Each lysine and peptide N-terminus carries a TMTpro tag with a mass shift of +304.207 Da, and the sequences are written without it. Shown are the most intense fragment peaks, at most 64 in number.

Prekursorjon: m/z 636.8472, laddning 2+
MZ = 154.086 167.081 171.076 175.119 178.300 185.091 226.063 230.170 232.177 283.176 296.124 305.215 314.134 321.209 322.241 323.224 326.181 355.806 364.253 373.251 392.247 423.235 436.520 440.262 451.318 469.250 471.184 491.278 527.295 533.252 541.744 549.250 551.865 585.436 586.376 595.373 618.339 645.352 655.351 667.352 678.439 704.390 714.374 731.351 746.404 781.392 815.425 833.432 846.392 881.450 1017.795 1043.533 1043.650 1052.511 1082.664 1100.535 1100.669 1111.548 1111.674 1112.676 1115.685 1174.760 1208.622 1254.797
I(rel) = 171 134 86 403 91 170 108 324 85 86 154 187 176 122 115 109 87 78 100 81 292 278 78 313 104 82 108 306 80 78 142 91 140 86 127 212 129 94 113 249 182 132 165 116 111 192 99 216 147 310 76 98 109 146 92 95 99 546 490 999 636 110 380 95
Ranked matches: {"SPEQSPPAR": "99%"}
Precursor error: +0.3 ppm; Explained intensity: 23%; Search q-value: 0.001; Species: Mus musculus; Precursor neutral mass: 1271.680 Da; Order not shown by the fragments: P2-E3, P6-A8
Ions assigned: y1 at 175.119, tag ion at 305.215, y3-NH3 at 326.181, a1 at 364.253, b1 at 392.247, y4-NH3 at 423.235, y4 at 440.262, y5 at 527.295, b3 at 618.339, y6 at 655.351, b4 at 746.404, b5-H2O at 815.425, b5 at 833.432, y8 at 881.450

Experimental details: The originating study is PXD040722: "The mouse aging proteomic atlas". Origin (species): Mus musculus. The sample: strain: C57BL/6J; genotype: wild type; mixed in run: ages 6, 15, 24 and 30 months. Peptides were produced with trypsin as the protease. Instrument of acquisition: Orbitrap Fusion Lumos.